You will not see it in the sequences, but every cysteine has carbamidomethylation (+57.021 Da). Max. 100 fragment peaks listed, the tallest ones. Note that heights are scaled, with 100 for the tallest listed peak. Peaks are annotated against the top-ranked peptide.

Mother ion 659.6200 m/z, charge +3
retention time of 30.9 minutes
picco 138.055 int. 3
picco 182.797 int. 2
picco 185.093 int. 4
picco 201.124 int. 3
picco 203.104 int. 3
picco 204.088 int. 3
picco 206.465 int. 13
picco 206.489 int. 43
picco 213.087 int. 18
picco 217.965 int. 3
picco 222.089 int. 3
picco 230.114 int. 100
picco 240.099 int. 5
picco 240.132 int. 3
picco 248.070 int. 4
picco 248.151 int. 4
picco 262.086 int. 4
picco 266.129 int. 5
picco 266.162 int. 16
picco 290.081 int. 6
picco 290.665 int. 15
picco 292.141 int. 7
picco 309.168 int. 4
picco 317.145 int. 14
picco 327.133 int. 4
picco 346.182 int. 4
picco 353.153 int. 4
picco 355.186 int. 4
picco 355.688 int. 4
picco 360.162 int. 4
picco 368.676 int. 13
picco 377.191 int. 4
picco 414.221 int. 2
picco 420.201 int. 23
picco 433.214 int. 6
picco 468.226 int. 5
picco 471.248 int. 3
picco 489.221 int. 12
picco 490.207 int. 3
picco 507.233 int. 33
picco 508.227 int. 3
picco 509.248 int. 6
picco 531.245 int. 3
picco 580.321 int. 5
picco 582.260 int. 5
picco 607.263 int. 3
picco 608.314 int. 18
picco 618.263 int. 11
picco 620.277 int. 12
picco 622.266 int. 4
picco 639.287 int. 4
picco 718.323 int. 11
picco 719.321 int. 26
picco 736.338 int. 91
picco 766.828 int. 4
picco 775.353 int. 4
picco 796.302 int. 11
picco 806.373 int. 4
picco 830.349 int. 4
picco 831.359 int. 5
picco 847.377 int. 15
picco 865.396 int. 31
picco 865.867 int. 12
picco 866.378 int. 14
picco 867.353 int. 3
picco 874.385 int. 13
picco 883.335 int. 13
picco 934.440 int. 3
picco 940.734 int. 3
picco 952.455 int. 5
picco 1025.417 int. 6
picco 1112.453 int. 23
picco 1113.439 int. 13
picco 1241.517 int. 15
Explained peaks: 185.093 -> int(SP), 213.087 -> y2-NH3, 230.114 -> y2, 248.070 -> int(SC), 248.151 -> b2-H2O, 262.086 -> int(CE-CO), 266.162 -> b2, 290.081 -> int(CE), 292.141 -> int(PGH), 317.145 -> y3, 360.162 -> y7-NH3++, 368.676 -> y7++, 377.191 -> b3-H2O, 420.201 -> int(PGHQ), 433.214 -> b7++, 507.233 -> int(PGHQS), 509.248 -> b4, 580.321 -> a5, 582.260 -> y5, 608.314 -> b5, 622.266 -> y6-NH3, 639.287 -> y6, 718.323 -> y7-H2O, 719.321 -> y7-NH3, 736.338 -> y7, 766.828 -> b13++, 847.377 -> y8-H2O, 865.396 -> y8, 865.867 -> b15-NH3++, 874.385 -> b15++, 934.440 -> b8-H2O, 952.455 -> b8, 1025.417 -> y9, 1112.453 -> y10, 1241.517 -> b10
ID: HKENVEQSCEPGHQSPN
Confidence: very strong
Alternative assignments: none found
Mods: only the fixed ones | Molecular formula: C79H121N27O31S | Precursor error: -3.1 ppm | Backbone bonds with an ion: 12 of 16 | Protein match: Semaphorin-7A (SEMA7A, O75326) | Taxon: Homo sapiens | Order not shown by the fragments: H1-K2, E3-N4, E6-Q7, P16-N17

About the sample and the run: Sample origin: Homo sapiens. Recorded for this sample: strain: OVISE; material: cultured cells; genotype: ARID1A mutant with tet-inducible wild-type ARID1A; treatment: doxycycline (ARID1A induction); dose: 1 µg/ml; time: 96 h; medium: RPMI 1640 with 10% fetal calf serum. Acquired with HCD fragmentation.